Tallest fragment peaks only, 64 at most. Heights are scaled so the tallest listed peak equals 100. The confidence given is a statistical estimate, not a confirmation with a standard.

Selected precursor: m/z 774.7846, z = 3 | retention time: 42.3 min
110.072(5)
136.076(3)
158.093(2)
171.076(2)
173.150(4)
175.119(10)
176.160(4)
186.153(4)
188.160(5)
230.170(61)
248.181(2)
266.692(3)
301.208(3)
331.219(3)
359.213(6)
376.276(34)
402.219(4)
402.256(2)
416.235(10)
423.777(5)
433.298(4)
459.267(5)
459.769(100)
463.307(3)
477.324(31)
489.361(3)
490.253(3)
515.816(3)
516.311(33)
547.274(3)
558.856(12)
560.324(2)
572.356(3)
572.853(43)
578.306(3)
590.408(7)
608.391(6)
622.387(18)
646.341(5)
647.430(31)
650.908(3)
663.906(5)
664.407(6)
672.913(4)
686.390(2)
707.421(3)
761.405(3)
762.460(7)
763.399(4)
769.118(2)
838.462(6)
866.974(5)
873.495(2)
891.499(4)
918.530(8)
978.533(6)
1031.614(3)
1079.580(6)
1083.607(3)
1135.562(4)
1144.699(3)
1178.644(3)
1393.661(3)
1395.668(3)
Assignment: (tmt)-ESK(tmt)DILVTSEDGITK(tmt) - 99%
Matched intensity: 75%; Bonds covered: 13 of 14; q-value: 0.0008; Observed mass: 2321.332 Da; Order not fixed by the main ion series: S2-K3
Annotated peaks: [(230.17, "cleaved tag"), (331.22, "a1+"), (359.21, "b1+"), (376.28, "y1+"), (402.26, "b3++"), (459.77, "b4++"), (477.32, "y2+"), (516.31, "b5++"), (560.32, "SK(tmt)D internal"), (572.85, "b6++"), (590.41, "y3+"), (622.39, "b7++"), (647.43, "y4+"), (663.91, "b8-H2O++"), (664.41, "b8-H2O++ isotope"), (672.91, "b8++"), (707.42, "b9-H2O++"), (762.46, "y5+"), (838.46, "b11++"), (866.97, "b12++"), (873.50, "y6-H2O+"), (891.50, "y6+"), (918.53, "b4+"), (978.53, "y7+"), (1031.61, "b5+"), (1079.58, "y8+"), (1144.70, "b6+"), (1178.64, "y9+")]

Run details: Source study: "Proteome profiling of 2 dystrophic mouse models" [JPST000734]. Sample from Mus musculus. Sample details: strain: C57BL/6 background; material: tibialis anterior muscle; health: mixed: healthy and Duchenne muscular dystrophy models; multiplexed genotypes: wild type, mdx, mdx52 (3 mice each); fraction: IEF fraction 33. Digest: trypsin. Instrument and fragmentation method: Q Exactive, HCD.